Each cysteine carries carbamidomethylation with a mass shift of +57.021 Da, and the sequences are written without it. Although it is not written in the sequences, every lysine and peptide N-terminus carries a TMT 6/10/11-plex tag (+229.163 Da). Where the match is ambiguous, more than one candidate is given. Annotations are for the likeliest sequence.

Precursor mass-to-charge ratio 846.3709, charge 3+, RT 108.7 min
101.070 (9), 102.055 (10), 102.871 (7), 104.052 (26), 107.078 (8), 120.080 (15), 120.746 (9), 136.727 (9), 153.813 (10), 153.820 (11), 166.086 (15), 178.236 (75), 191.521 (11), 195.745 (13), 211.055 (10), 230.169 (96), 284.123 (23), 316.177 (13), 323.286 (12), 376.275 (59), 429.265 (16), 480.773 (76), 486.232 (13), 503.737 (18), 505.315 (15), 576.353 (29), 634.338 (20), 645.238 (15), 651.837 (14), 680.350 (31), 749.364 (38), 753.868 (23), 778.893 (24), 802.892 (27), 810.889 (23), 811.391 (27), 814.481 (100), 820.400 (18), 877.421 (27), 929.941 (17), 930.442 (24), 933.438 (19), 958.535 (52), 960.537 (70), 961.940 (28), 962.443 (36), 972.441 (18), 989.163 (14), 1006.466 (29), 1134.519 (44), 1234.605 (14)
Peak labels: 102.055 is immonium E | 104.052 is immonium M | 120.080 is immonium F | 166.086 is y1 | 230.169 is whole tag | 480.773 is b4++ | 651.837 is b8++ | 680.350 is b9++ | 753.868 is b10++ | 810.889 is b12++ | 811.391 is b12++ iso1 | 933.438 is b15++ | 960.537 is b4 | 961.940 is b16++ | 962.443 is b16++ iso1
Peptide call: EEKDPGMGGM(ox)GGMGGGM(ox)GGGMF [low]; or EEKDPGMGGM(ox)GGMGGGMGGGM(ox)F [very low]; or EEKDPGMGGMGGM(ox)GGGM(ox)GGGMF [very low]
Precursor neutral mass: 2536.091 Da
Likely also present: EFQDAGEQVVSCPADVAEK (3+), giving 376.275 is y1 | 505.315 is y2 | 576.353 is y3 | 634.338 is b3 | 749.364 is b4 | 820.400 is b5 | 877.421 is b6 | 958.535 is y7 | 1006.466 is b7 | 1134.519 is b8

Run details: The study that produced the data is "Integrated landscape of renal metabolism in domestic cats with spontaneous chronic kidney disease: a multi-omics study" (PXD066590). The sample was taken from Felis catus. Digestion protease: trypsin. Acquisition was done on Orbitrap Fusion Lumos.